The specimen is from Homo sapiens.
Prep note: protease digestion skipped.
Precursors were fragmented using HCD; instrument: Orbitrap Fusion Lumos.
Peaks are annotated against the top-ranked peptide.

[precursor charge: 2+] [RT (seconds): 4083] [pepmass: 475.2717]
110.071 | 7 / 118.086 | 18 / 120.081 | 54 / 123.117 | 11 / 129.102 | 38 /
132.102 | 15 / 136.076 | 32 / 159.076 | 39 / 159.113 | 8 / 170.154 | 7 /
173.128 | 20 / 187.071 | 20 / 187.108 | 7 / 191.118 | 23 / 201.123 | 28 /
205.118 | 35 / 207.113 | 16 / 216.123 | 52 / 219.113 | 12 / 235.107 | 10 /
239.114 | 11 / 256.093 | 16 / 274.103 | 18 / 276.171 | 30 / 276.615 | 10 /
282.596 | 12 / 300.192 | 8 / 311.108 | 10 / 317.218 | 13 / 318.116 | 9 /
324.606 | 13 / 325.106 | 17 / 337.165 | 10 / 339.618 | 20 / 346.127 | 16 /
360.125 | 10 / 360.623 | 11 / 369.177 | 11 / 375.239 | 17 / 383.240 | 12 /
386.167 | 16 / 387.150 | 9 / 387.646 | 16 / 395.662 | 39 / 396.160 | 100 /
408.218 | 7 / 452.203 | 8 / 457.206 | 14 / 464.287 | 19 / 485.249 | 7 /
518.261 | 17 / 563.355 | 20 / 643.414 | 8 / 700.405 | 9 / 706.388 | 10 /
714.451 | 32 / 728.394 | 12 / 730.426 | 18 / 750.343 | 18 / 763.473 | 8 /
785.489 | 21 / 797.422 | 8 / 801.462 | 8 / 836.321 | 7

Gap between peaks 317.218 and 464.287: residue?
Between the peaks lies a gap of 147.069, matching phenylalanine (F), for which the residue mass is 147.068.

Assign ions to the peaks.
y3 +KVA 317.218
y4 +F 464.287
y5 +V 563.355
y7 +SL 763.473
b2 +DA 187.071
b3 +S 274.103
y3-NH3 300.192
b3-H2O 256.093
b4-H2O 369.177
a2 159.076
imm(F) 120.081

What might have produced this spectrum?
DASLVFKVA - near certain

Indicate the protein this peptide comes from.
ATP-binding cassette sub-family E member 1 (ABCE1, P61221), residues 326 to 334.

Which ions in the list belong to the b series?
b2 and b3.

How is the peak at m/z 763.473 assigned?
m/z 763.473 is assigned as y7, that is, the last 7 residues (SLVFKVA), charge 1+.